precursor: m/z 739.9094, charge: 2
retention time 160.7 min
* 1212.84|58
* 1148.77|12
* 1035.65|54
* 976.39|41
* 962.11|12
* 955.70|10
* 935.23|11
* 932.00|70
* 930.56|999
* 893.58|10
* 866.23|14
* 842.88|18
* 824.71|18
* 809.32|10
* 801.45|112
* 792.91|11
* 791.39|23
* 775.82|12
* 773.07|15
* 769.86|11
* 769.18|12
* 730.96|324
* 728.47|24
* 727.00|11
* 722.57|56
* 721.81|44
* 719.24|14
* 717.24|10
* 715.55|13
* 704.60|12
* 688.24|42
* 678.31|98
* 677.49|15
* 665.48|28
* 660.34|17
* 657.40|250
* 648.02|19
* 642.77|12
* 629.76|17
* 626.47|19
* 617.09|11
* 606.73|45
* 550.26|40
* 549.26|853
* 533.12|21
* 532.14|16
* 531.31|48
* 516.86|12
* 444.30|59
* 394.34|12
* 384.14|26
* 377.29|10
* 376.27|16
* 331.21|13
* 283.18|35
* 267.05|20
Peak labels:
y2 267.05
b2 444.30
y5-H2O 531.31
y5-H2O 13C 532.14
y5 549.26
y5 13C 550.26
y6 678.31
parent-H2O++ 730.96
y7 791.39
b5 801.45
b6 930.56
y9 1035.65
b9 1212.84
Matches: {"(+229.16)-TLPFLEPGQTF": "99%"}
PTMs: a TMT 6/10/11-plex tag on the N-terminus
Formula: C68[13C]4H108N13[15N]O19
Calculated mass: 1477.8020 Da
Precursor mass error: +1.5 ppm
Backbone bonds with an ion: 5 of 10
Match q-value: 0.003
Protein's organism: Paratrimastix pyriformis
Residues the ladder does not order: T1-L2, P3-F4, P7-Q9, T10-F11

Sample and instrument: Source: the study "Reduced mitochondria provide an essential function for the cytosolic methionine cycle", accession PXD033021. Material from Paratrimastix pyriformis was analysed. The sample: material: cells; tmt channels: differential centrifugation subcellular fractions (LOPIT). The protein sample was treated with trypsin for digestion. Spectra from Orbitrap Fusion, fragmentation method CID. MS2 resolution: low (0.5 m/z tolerance).